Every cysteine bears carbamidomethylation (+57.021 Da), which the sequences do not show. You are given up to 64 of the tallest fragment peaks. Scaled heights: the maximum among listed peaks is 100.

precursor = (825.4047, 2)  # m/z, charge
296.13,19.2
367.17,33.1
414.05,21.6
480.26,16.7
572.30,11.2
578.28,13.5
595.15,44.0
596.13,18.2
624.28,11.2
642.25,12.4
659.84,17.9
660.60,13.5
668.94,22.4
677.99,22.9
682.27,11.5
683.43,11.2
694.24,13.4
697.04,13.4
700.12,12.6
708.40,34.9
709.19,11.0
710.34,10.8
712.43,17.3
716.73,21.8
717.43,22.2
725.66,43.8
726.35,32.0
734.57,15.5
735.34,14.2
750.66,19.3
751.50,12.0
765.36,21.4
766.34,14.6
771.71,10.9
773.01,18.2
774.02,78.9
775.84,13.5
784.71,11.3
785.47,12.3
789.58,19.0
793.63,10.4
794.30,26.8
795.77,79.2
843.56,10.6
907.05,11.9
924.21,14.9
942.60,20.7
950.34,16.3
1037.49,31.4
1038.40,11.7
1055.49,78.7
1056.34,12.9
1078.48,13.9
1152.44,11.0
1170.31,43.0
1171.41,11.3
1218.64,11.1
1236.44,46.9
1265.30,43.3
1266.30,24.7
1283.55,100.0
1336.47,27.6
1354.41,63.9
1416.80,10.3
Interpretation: TNPTGTQELLDIANY, 0.99
Modifications: none
Elemental formula: C71H112N18O27
Error: +0.3 ppm
Explained intensity: 46%
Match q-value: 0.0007
From protein: Apolipoprotein B-100 (APOB, P04114)
Organism: Homo sapiens
Neutral mass: 1648.795 Da
Peptide ends: one end was not made by the enzyme
Stretches of unproven order: T1-T4, G5-T6, E8-L9, N14-Y15
Explained peaks: 367.17 = y(3); 480.26 = y(4); 595.15 = y(5); 708.40 = y(6); 950.34 = y(8); 1078.48 = y(9); 1236.44 = y(11); 414.05 = b(4); 572.30 = b(6); 700.12 = b(7); 1055.49 = b(10); 1170.31 = b(11); 1283.55 = b(12); 1354.41 = b(13); 682.27 = b(7)-18; 924.21 = b(9)-18; 1037.49 = b(10)-18; 1152.44 = b(11)-18; 1336.47 = b(13)-18; 296.13 = y(2) or b(3)-17; 596.13 = y(5)+i; 1056.34 = b(10)+i; 1171.41 = b(11)+i

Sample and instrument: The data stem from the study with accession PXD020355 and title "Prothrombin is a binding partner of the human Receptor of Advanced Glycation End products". Source organism: Homo sapiens. Sample conditions: material: plasma; extract: pull-down eluate, SDS-PAGE gel band, trypsin and chymotrypsin in-gel digest; fraction: gel spot 60. Peptides were produced with trypsin as the protease. Which instrument and fragmentation? LTQ Orbitrap and CID. Fragments were measured at unit resolution, so match them within 0.5 m/z.